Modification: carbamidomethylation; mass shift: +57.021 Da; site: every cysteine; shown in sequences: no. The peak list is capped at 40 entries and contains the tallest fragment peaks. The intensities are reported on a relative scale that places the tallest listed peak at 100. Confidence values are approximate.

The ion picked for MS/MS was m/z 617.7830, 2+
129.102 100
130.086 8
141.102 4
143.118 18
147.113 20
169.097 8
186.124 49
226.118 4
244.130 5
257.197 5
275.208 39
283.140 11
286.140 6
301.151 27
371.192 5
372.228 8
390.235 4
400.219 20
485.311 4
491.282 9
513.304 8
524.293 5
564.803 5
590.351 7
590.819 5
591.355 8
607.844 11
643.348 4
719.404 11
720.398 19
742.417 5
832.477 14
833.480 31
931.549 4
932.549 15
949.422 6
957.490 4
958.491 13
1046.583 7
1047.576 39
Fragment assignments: -
First choice: no peptide assigned
Observed mass: 1233.551 Da

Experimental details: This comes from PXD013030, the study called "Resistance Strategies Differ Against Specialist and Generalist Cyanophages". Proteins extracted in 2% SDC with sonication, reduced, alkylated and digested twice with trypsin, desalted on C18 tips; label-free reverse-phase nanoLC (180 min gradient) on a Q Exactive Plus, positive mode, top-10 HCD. Recorded for this sample: organism: Synechococcus; treatment: cyanophage infection. Enzyme: trypsin. MS2 fragmentation method: HCD.